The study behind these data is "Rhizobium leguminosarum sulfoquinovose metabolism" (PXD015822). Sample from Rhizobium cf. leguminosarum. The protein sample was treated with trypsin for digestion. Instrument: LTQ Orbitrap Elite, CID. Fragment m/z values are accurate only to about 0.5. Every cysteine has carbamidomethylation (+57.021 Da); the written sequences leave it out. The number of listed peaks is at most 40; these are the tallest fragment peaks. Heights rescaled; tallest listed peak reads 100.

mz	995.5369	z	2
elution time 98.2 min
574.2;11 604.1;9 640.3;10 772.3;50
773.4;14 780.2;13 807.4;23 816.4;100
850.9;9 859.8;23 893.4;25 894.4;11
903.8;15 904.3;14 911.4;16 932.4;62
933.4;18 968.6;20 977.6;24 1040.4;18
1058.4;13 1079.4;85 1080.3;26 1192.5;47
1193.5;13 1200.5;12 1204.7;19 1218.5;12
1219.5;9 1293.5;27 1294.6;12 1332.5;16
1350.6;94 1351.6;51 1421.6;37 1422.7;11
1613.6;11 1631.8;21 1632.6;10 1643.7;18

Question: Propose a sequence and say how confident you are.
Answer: ALSSPLAGTLFCPTGGISLK, probability 99%

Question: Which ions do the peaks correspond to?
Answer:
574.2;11 [y6+] 604.1;9 [?] 640.3;10 [b7+] 772.3;50 [y8+]
773.4;14 [y8+ isotope] 780.2;13 [b9-H2O+] 807.4;23 [y16-H2O++] 816.4;100 [y16++]
850.9;9 [y17-H2O++] 859.8;23 [y17++] 893.4;25 [b10-H2O+] 894.4;11 [b10-H2O+ isotope]
903.8;15 [y18++] 904.3;14 [?] 911.4;16 [b10+] 932.4;62 [y9+]
933.4;18 [y9+ isotope] 968.6;20 [?] 977.6;24 [?] 1040.4;18 [b11-H2O+]
1058.4;13 [b11+] 1079.4;85 [y10+] 1080.3;26 [y10+ isotope] 1192.5;47 [y11+]
1193.5;13 [y11+ isotope] 1200.5;12 [b12-H2O+] 1204.7;19 [?] 1218.5;12 [b12+]
1219.5;9 [b12+ isotope] 1293.5;27 [y12+] 1294.6;12 [y12+ isotope] 1332.5;16 [?]
1350.6;94 [y13+] 1351.6;51 [y13+ isotope] 1421.6;37 [y14+] 1422.7;11 [y14+ isotope]
1613.6;11 [?] 1631.8;21 [y16+] 1632.6;10 [y16+ isotope] 1643.7;18 [b17+]

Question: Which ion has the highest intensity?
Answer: At m/z 816.4: y16++, corresponding to the last 16 residues (PLAGTLFCPTGGISLK), charge 2+.

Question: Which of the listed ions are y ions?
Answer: y6, y8, y9, y10, y11, y12, y13, y14, y16, y17 and y18.

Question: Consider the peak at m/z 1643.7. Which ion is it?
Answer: The annotation at m/z 1643.7 is b17+, which stands for the first 17 residues (ALSSPLAGTLFCPTGGI), charge 1+.